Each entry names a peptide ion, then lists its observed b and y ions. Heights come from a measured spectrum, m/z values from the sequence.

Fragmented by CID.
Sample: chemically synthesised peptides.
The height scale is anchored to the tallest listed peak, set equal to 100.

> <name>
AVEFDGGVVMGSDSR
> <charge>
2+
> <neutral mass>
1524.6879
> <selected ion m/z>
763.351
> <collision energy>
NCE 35
MZ	Relative intensity	label
262.151	13	y2
300.155	6	b3
376.174	1	y7^2+
377.178	7	y3
447.224	5	b4
454.219	1	y9^2+
464.210	10	y4
521.231	70	y5
540.243	1	y11^2+
562.251	13	b5
613.777	6	y12^2+
619.272	4	b6
652.272	100	y6
676.294	11	b7
678.298	34	y13^2+
727.833	3	y14^2+
751.340	54	y7
775.362	32	b8
850.409	18	y8
874.430	53	b9
907.430	19	y9
964.452	48	y10
1005.471	42	b10
1062.492	9	b11
1079.479	35	y11
1149.525	6	b12
1226.547	25	y12
1264.551	7	b13
1351.583	2	b14
1355.590	7	y13
//

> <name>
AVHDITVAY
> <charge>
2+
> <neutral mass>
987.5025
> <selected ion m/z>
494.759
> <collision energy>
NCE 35
MZ	Relative intensity	label
171.113	1	b2
182.081	54	y1
253.118	52	y2
308.172	1	b3
319.169	1	b6^2+
352.187	3	y3
368.703	3	b7^2+
404.222	29	b8^2+
423.199	1	b4
453.234	4	y4
459.240	1	y8^2+
536.283	6	b5
566.318	1	y5
637.330	8	b6
681.345	1	y6
736.399	50	b7
807.436	100	b8
818.404	1	y7
917.473	1	y8
//

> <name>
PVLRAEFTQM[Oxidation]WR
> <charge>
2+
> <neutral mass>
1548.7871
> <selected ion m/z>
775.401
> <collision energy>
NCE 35
MZ	Relative intensity	label
310.213	7	b3
333.700	1	b6^2+
361.198	13	y2
407.235	1	b7^2+
442.708	2	y6^2+
457.758	1	b8^2+
466.314	28	b4
508.234	6	y3
521.788	7	b9^2+
537.351	11	b5
595.305	11	b10^2+
620.798	4	y9^2+
636.292	14	y4
666.393	100	b6
677.340	11	y10^2+
688.345	5	b11^2+
737.340	12	y5
813.462	18	b7
884.408	63	y6
914.509	16	b8
1013.451	18	y7
1042.568	32	b9
1084.488	39	y8
1189.603	24	b10
1240.589	1	y9
1353.673	1	y10
1375.683	17	b11
1452.742	1	y11
//

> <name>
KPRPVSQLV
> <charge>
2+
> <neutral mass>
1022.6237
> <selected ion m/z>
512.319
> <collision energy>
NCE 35
MZ	Relative intensity	label
226.155	1	b2
231.170	4	y2
240.158	1	b4^2+
333.208	1	b6^2+
359.229	1	y3
382.256	3	b3
397.238	13	b7^2+
446.261	3	y4
448.272	2	y8^2+
453.780	100	b8^2+
545.329	1	y5
578.377	5	b5
642.382	3	y6
665.409	2	b6
793.468	10	b7
798.483	2	y7
895.536	8	y8
906.552	2	b8
//

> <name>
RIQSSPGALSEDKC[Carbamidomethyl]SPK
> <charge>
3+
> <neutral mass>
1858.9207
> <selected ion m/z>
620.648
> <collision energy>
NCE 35
MZ	Relative intensity	label
243.145	1	b4^2+
244.166	17	y2
246.118	2	y4^2+
270.192	4	b2
286.661	2	b5^2+
310.165	16	y5^2+
331.198	13	y3
335.188	2	b6^2+
363.698	5	b7^2+
367.679	15	y6^2+
398.251	12	b3
399.217	24	b8^2+
432.200	6	y7^2+
455.759	6	b9^2+
475.716	56	y8^2+
485.283	11	b4
491.228	32	y4
499.275	21	b10^2+
532.258	34	y9^2+
563.796	16	b11^2+
567.777	13	y10^2+
572.315	51	b5
596.287	7	y11^2+
619.323	1	y5
644.814	15	y12^2+
669.368	2	b6
685.357	7	b13^2+
688.330	5	y13^2+
726.389	41	b7
731.846	3	y14^2+
734.350	40	y6
765.372	13	b14^2+
795.875	4	y15^2+
797.426	100	b8
808.888	37	b15^2+
852.417	9	y16^2+
857.415	9	b16^2+
863.393	35	y7
910.510	42	b9
950.425	90	y8
997.543	11	b10
1063.509	13	y9
1126.585	9	b11
1134.546	1	y10
1191.567	3	y11
1241.612	15	b12
1288.620	1	y12
1369.707	1	b13
1462.684	1	y14
//

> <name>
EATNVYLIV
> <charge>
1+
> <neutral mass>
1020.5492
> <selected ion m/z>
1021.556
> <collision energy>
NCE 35
MZ	Relative intensity	label
302.135	1	b3
344.254	1	y3
416.178	1	b4
507.318	1	y4
515.246	5	b5
606.386	1	y5
678.309	7	b6
720.429	1	y6
791.393	29	b7
821.477	1	y7
904.477	100	b8
//

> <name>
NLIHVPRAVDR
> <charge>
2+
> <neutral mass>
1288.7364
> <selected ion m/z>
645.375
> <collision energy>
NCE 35
MZ	Relative intensity	label
228.134	4	b2
289.176	1	b5^2+
290.146	1	y2
337.703	1	b6^2+
341.218	8	b3
357.206	1	y6^2+
389.214	1	y3
406.741	1	y7^2+
451.272	2	b8^2+
460.251	7	y4
475.270	16	y8^2+
478.277	16	b4
500.806	1	b9^2+
531.812	15	y9^2+
558.320	6	b10^2+
577.346	19	b5
588.354	7	y10^2+
616.353	10	y5
674.398	1	b6
713.405	7	y6
812.474	2	y7
830.500	4	b7
901.537	2	b8
949.533	4	y8
1000.605	2	b9
1062.617	1	y9
1115.632	100	b10
1175.701	1	y10
//

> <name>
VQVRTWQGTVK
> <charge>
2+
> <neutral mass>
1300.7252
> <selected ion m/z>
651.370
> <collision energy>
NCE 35
MZ	Relative intensity	label
228.134	22	b2
246.181	17	y2
327.203	6	b3
347.229	9	y3
404.250	29	y4
410.222	2	y7^2+
449.748	9	b7^2+
478.259	6	b8^2+
483.304	18	b4
488.272	8	y8^2+
528.783	20	b9^2+
532.309	11	y5
537.806	19	y9^2+
578.317	9	b10^2+
584.352	15	b5
601.836	30	y10^2+
718.388	7	y6
770.431	23	b6
819.436	12	y7
898.489	65	b7
955.511	19	b8
975.537	11	y8
1056.558	70	b9
1074.605	22	y9
1155.627	100	b10
1202.664	1	y10
//

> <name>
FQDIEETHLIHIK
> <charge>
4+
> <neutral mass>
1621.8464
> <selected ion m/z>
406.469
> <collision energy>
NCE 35
MZ	Relative intensity	label
133.090	1	y3^3+
147.113	3	y1
199.132	4	y3^2+
208.479	1	y5^3+
254.166	2	y6^3+
255.674	1	y4^2+
260.197	5	y2
276.134	28	b2
287.848	15	y7^3+
312.216	5	y5^2+
330.863	11	y8^3+
380.745	15	y6^2+
391.161	20	b3
411.571	2	y10^3+
431.269	24	y7^2+
449.914	20	y11^3+
455.226	3	b11^3+
492.600	5	y12^3+
492.921	5	b12^3+
495.790	100	y8^2+
504.245	28	b4
510.340	4	y4
557.264	3	b9^2+
560.311	60	y9^2+
616.854	3	y10^2+
623.424	5	y5
633.288	5	b5
674.367	1	y11^2+
682.336	1	b11^2+
760.483	1	y6
762.330	1	b6
861.531	1	y7
863.378	1	b7
1000.437	1	b8
//

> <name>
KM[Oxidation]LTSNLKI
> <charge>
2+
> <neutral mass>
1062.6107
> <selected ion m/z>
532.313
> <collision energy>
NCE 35
MZ	Relative intensity	label
244.166	1	y4^2+
260.197	16	y2
276.138	3	b2
289.154	1	b5^2+
338.205	1	y6^2+
346.176	1	b6^2+
373.281	3	y3
389.222	8	b3
394.747	1	y7^2+
402.718	2	b7^2+
466.765	15	b8^2+
468.265	4	y8^2+
487.324	2	y4
490.269	5	b4
574.356	5	y5
577.301	2	b5
675.404	11	y6
691.344	15	b6
788.488	23	y7
804.428	100	b7
932.523	6	b8
935.523	37	y8
//

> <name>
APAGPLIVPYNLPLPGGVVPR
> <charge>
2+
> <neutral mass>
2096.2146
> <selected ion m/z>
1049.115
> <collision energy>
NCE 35
MZ	Relative intensity	label
297.156	1	b4
371.240	1	y3
394.208	1	b5
470.309	1	y4
507.293	4	b6
527.330	1	y5
584.352	1	y6
620.377	14	b7
641.369	1	y12^2+
681.404	14	y7
689.896	1	y13^2+
719.445	24	b8
739.430	1	y14^2+
794.488	1	y8
816.498	1	b9
852.514	1	y16^2+
891.541	22	y9
901.040	4	y17^2+
929.551	3	y18^2+
965.070	1	y19^2+
979.561	1	b10
1004.625	5	y10
1013.596	3	y20^2+
1093.604	1	b11
1118.668	4	y11
1206.688	6	b12
1281.731	2	y12
1303.741	1	b13
1378.784	100	y13
1416.825	4	b14
1477.853	30	y14
1513.878	1	b15
1570.899	1	b16
1590.937	5	y15
1627.921	1	b17
1704.021	1	y16
1726.989	1	b18
1801.073	1	y17
1826.057	2	b19
1858.095	1	y18
1923.110	1	b20
1929.132	1	y19
//

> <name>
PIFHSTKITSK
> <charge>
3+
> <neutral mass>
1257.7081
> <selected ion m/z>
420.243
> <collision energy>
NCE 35
MZ	Relative intensity	label
147.113	1	y1
168.100	1	y3^2+
224.642	1	y4^2+
248.139	1	b4^2+
288.689	3	y5^2+
291.655	6	b5^2+
339.213	3	y6^2+
382.729	2	y7^2+
406.227	15	b7^2+
448.277	37	y4
462.769	6	b8^2+
495.271	24	b4
513.293	11	b9^2+
524.793	10	y9^2+
556.809	18	b10^2+
576.372	19	y5
581.335	91	y10^2+
582.303	100	b5
677.419	17	y6
683.351	4	b6
764.451	37	y7
811.446	3	b7
901.510	3	y8
924.530	1	b8
1025.578	1	b9
1048.579	1	y9
//